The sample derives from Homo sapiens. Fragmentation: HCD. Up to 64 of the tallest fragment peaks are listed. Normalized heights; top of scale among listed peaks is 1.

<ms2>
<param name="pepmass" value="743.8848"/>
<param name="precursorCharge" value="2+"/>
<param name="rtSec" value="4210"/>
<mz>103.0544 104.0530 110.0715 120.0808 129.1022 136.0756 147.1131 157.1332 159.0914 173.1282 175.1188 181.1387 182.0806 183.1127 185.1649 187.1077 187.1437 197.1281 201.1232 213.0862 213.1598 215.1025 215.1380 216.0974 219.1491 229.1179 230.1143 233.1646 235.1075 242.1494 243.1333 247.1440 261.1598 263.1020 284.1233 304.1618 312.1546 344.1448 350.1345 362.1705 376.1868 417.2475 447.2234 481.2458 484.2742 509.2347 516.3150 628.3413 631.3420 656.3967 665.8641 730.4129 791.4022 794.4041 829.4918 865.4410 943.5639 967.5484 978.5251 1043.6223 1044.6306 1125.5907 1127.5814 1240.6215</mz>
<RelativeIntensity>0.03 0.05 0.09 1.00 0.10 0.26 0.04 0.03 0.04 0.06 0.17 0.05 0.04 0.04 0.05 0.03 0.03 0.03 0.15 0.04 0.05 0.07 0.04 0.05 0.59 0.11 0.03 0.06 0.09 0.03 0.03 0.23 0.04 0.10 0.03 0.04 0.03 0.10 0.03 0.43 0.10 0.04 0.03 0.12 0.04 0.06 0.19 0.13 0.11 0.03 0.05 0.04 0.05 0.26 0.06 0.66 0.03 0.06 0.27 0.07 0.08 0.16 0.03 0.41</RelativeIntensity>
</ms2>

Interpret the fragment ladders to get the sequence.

At charge 2+, a precursor m/z of 743.8848 gives a neutral mass of 1485.755 Da.

y series read C-terminus first; origin at water plus a proton (19.018):
y1 175.1188: +156.1010 = R
y2 304.1618: +129.0430 = E
y3 417.2475: +113.0857 = L/I
y4 516.3150: +99.0675 = V
y5 631.3420: +115.0270 = D
y6 794.4041: +163.0621 = Y
y7 865.4410: +71.0369 = A
y8 978.5251: +113.0841 = L/I
y9 1125.5907: +147.0656 = F
y10 1240.6215: +115.0308 = D
Between the last y ion and the whole peptide (MH+): 246.14 = perhaps F + V (order unknown)

b-ion ladder, read starting at the N-terminus, from a single proton (1.007):
b2 247.1440: +246.1367 = perhaps F + V (order unknown)
b3 362.1705: +115.0265 = D
b4 509.2347: +147.0642 = F

These steps get as far as <246.1367>DFLAYDVLER, leaving the gaps open. Leu and Ile weigh the same, so both are written L.

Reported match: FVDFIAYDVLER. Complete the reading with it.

Gap 246.1367 -> FV (246.137)
Calculated mass 1485.750 Da; observed 1485.755 Da.

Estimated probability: 99%
Peak annotations:
immonium F: 120.08
immonium Y: 136.08
y1+: 175.12
internal VL-CO: 185.16
internal VD-CO: 187.11
internal VL: 213.16
internal VD: 215.10
internal LE-CO: 215.14
a2+: 219.15
internal FI-CO: 233.16
internal AY: 235.11
internal LE: 243.13
b2+: 247.14
internal FI: 261.16
internal DF: 263.10
y2+: 304.16
internal AYD: 350.13
b3+: 362.17
internal DFI: 376.19
y3+: 417.25
internal DFIA: 447.22
a4+: 481.25
b4+: 509.23
y4+: 516.32
y5+: 631.34
y6+: 794.40
y7+: 865.44
y8+: 978.53
y9+: 1125.59
y10+: 1240.62